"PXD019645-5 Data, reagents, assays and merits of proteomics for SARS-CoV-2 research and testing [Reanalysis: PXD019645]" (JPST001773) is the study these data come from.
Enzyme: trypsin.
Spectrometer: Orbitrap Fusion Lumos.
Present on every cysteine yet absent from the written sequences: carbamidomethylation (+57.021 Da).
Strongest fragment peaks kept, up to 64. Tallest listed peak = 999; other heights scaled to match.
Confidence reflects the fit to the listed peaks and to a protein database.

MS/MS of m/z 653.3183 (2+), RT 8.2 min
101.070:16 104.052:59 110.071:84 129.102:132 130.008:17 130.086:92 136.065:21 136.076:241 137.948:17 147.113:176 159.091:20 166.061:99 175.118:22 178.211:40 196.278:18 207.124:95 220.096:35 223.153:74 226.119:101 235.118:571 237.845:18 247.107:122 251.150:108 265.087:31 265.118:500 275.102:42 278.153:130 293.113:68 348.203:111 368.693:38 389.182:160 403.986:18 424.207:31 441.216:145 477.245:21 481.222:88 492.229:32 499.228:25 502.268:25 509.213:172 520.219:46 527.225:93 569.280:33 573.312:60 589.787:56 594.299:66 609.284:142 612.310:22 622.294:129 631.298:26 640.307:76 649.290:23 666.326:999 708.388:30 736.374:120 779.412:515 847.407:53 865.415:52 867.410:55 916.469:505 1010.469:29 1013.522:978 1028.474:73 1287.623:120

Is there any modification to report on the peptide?
No, there is none to report.

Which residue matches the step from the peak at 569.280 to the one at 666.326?
A residue mass of 97.053, that of proline (P), matches the observed gap of 97.046.

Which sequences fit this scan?
  EYPHLPQYMK (0.99)

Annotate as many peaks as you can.
101.07 (imm Q), 104.05 (imm M), 110.07 (imm H), 129.10 (y1-H2O+), 130.09 (y1-NH3+), 136.08 (imm Y), 147.11 (y1+), 207.12 (int PH-CO), 223.15 (int HL-CO), 226.12 (int PQ), 235.12 (int PH), 251.15 (int HL), 265.12 (a2+), 275.10 (b2-H2O+), 278.15 (y2+), 293.11 (b2+), 348.20 (int PHL), 389.18 (int PQY), 424.21 (b7-H2O++), 441.22 (y3+), 499.23 (a4+), 502.27 (int LPQY), 509.21 (b4-H2O+), 520.22 (int PQYM), 527.23 (b4+), 569.28 (y4+), 573.31 (int PHLPQ), 612.31 (a5+), 622.29 (b5-H2O+), 640.31 (b5+), 666.33 (y5+), 736.37 (int PHLPQY), 779.41 (y6+), 847.41 (b7-H2O+), 865.42 (b7+), 916.47 (y7+), 1010.47 (b8-H2O+), 1013.52 (y8+), 1028.47 (b8+)